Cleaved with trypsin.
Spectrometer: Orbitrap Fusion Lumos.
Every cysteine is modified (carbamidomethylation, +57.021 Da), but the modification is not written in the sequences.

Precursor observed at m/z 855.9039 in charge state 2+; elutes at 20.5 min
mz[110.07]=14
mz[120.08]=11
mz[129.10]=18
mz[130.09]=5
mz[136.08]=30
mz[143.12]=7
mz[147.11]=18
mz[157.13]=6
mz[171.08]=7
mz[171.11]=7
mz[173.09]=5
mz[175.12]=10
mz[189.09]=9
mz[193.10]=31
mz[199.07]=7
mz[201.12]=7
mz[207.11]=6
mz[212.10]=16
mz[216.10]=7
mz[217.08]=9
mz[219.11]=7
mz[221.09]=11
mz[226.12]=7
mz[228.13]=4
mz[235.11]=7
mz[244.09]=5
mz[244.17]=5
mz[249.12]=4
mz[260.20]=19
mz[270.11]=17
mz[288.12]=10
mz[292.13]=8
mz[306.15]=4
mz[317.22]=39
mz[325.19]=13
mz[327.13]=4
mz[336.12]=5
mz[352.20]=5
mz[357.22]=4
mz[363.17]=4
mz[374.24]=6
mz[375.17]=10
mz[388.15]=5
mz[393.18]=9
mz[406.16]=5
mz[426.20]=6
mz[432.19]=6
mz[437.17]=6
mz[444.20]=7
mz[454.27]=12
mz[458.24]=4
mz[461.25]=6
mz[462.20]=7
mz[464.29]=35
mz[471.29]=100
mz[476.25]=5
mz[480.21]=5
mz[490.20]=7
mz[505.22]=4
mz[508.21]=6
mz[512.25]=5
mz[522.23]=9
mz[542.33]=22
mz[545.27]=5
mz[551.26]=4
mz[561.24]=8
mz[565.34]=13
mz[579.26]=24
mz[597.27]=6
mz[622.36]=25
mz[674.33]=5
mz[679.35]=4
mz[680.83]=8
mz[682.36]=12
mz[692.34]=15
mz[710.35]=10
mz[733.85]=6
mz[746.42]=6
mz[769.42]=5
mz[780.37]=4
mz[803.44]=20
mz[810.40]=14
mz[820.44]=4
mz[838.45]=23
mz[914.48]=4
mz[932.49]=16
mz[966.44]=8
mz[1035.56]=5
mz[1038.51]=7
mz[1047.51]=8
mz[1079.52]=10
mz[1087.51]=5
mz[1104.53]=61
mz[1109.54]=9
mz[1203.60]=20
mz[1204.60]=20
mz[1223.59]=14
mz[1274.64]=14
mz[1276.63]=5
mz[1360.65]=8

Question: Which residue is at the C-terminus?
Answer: It is lysine (K).

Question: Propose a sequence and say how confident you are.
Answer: GYN[Deamidated]TAVGDEGGFAPNLK (confidence 99%)

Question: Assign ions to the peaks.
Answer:
147.11 y1 +K
260.20 y2 +L
374.24 y3 +N
471.29 y4 +P
542.33 y5 +A
746.42 y7 +GF
803.44 y8 +G
932.49 y9 +E
1047.51 y10 +D
1104.53 y11 +G
1203.60 y12 +V
1274.64 y13 +A
221.09 b2 +GY
336.12 b3 +N[Deamidated]
437.17 b4 +T
508.21 b5 +A
129.10 y1-18
130.09 y1-17
357.22 y3-17
454.27 y4-17
914.48 y9-18
1087.51 y11-17
490.20 b5-18
193.10 a2
480.21 a5
228.13 internal AVG
244.09 internal EGG
325.19 internal PNL
120.08 immonium F
136.08 immonium Y
1204.60 y12 M+1

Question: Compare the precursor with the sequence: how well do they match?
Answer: The deviation from the calculated m/z of 855.9021 is +2.1 ppm.